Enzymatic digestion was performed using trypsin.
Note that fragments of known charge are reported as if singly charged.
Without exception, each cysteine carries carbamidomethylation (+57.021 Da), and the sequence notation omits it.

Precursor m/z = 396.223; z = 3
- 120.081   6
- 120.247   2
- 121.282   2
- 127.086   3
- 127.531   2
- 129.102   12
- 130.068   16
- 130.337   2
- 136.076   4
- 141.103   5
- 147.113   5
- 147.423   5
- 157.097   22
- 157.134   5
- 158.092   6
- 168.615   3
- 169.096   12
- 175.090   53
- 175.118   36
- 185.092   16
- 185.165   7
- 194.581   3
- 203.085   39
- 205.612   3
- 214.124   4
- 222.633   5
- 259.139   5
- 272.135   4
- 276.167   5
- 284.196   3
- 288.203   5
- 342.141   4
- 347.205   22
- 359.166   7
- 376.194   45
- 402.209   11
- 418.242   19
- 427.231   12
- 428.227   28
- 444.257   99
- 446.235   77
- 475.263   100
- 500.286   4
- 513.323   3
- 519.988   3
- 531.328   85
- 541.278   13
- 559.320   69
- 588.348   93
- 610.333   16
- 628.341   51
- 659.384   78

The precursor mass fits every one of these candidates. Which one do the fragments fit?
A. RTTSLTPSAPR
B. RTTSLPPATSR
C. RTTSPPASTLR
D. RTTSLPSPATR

Candidate D: RTTSLPSPATR. The matched b and y ions number 4 for A, 4 for B, 3 for C and 8 for D.

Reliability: near certain
Interpreted peaks: y1-NH3 (158.09) | y1 (175.12) | y4 2+ (222.63) | y2-NH3 (259.14) | y2 (276.17) | y3 (347.21) | a4 (418.24) | y4-NH3 (427.23) | b4-H2O (428.23) | y4 (444.26) | b4 (446.24) | a5 (531.33) | b5 (559.32) | y6-H2O (610.33) | y6 (628.34)